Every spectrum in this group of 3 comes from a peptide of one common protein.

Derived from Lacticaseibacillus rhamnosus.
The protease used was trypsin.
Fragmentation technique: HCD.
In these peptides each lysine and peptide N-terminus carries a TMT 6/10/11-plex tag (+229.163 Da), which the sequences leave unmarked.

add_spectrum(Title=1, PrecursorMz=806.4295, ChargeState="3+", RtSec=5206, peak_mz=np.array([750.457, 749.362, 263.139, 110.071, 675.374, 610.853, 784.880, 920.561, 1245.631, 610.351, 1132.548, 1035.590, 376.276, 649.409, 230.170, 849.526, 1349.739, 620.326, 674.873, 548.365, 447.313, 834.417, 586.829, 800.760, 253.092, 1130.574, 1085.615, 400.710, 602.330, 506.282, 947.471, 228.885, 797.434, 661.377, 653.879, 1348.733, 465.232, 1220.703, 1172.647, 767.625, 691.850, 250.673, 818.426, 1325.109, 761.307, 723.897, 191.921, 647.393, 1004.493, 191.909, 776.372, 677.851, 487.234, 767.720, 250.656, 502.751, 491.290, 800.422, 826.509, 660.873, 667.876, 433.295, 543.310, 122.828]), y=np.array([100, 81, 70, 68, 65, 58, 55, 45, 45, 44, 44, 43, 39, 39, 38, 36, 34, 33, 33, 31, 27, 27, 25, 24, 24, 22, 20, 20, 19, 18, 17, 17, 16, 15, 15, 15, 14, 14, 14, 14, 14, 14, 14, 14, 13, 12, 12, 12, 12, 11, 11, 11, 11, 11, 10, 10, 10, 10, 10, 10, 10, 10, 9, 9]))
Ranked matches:
1. FENPTEGQLHDAVTTTAK (confidence 0.99)
Fragment assignments: y5 750.457, b11 2+ 749.362, imm H 110.071, b12 2+ 784.880, y7 920.561, b9 1245.631, b8 1132.548, y8 1035.590, y1 376.276, y4 649.409, intact tag 230.170, y6 849.526, b3 620.326, y3 548.365, y2 447.313, b13 2+ 834.417, y9 2+ 586.829, p-NH3 3+ 800.760, internal HD 253.092, b2 506.282, b6 947.471, y9 1172.647, b10 2+ 691.850, b5 818.426, b7 1004.493, b12-NH3 2+ 776.372

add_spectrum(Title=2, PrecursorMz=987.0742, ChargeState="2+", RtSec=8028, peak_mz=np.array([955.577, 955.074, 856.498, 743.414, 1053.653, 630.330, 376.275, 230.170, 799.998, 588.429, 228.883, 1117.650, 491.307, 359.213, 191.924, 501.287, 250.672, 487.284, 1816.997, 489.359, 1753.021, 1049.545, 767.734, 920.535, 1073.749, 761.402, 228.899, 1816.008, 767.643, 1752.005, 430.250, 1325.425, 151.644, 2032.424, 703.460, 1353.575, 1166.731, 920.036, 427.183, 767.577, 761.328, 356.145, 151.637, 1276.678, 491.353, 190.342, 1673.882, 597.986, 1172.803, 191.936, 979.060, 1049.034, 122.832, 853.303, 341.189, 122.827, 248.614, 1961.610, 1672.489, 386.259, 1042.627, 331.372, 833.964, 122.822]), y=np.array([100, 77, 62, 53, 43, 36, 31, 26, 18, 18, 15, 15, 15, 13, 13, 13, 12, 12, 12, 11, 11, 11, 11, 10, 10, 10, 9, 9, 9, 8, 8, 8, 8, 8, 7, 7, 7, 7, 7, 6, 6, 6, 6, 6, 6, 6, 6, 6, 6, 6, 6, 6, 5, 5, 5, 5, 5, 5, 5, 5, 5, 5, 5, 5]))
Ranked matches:
1. EAAEILPGM(ox)LDVIK (confidence 0.99)
Fragment assignments: p-CH4SO 2+ M+1 955.577, p-CH4SO 2+ 955.074, b6 856.498, b5 743.414, y8-CH4SO 1053.653, b4 630.330, y1 376.275, intact tag 230.170, y3 588.429, y8 1117.650, b1 359.213, b3 501.287, y2 489.359, b2 430.250, y4 703.460, y9-CH4SO 1166.731

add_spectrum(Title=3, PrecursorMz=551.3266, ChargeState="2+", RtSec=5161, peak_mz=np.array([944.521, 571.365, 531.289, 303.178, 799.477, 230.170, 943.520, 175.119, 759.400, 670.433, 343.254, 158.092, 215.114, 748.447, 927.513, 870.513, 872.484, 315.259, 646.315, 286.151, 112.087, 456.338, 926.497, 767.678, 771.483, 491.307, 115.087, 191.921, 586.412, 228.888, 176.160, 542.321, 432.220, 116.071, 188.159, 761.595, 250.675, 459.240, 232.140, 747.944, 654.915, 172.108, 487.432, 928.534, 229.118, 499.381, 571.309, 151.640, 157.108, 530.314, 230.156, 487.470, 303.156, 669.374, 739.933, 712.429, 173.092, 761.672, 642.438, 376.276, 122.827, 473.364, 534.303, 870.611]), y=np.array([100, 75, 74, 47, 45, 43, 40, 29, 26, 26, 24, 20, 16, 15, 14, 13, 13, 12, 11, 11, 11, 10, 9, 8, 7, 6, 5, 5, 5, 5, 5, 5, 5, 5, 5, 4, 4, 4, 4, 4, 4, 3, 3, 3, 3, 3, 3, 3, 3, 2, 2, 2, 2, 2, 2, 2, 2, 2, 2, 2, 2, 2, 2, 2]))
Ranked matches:
1. LLDVEAGR (confidence 0.99)
Fragment assignments: b3 571.365, y5 531.289, y3 303.178, b5 799.477, intact tag 230.170, y1 175.119, y7 759.400, b4 670.433, b1 343.254, y1-NH3 158.092, y2-NH3 215.114, b6 870.513, a1 315.259, y6 646.315, y3-NH3 286.151, imm R-NH3 112.087, b2 456.338, a5 771.483, p-H2O 2+ 542.321, y4 432.220, y2 232.140, internal LD 229.118, y1-H2O 157.108, a4 642.438

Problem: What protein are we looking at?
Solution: Glycine--tRNA ligase beta subunit (glyS, A0AAP8LWQ1).

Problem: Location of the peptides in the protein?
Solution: EAAEILPGMLDVIK (125-138), LLDVEAGR (175-182), FENPTEGQLHDAVTTTAK (608-625).

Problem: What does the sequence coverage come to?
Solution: The peptides cover 40 of the 689 residues, i.e. 6%.